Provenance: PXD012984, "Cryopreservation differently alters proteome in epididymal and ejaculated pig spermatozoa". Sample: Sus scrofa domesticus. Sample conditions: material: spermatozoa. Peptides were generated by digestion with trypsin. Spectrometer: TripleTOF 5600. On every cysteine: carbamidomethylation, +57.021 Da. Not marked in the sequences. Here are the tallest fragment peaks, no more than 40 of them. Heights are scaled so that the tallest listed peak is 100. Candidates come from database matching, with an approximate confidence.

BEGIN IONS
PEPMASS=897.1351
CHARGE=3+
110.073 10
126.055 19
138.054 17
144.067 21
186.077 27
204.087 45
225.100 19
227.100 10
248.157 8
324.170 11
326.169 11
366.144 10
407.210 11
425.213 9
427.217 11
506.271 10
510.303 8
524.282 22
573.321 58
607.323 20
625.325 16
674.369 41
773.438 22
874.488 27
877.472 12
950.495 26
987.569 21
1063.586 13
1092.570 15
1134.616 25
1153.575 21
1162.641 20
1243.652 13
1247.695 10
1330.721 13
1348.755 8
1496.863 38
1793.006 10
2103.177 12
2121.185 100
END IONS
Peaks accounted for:
110.07: H immonium
138.05: HexNAc fragment oxonium
144.07: HexNAc fragment oxonium
186.08: HexNAc-H2O oxonium
204.09: HexNAc oxonium
225.10: b2
248.16: y2
324.17: b3
326.17: int. PLD
366.14: HexHexNAc oxonium
407.21: b4-H2O
425.21: b4
427.22: int. TPLD
506.27: b5-H2O
524.28: b5
573.32: y5
607.32: b6-H2O
625.33: b6
674.37: y6
773.44: y7
874.49: y8
950.50: b9
987.57: y9
1063.59: b10
1134.62: b11
1162.64: Y1++
1247.70: b12
1330.72: b13-H2O
1348.76: b13
1496.86: y14
2121.19: Y0
Best match: HSVTVTPLDLALTVTPEVTK with O-linked sugar of composition HexNAc2Hex1 (+568.212 Da); the site is not settled (confidence 0.90)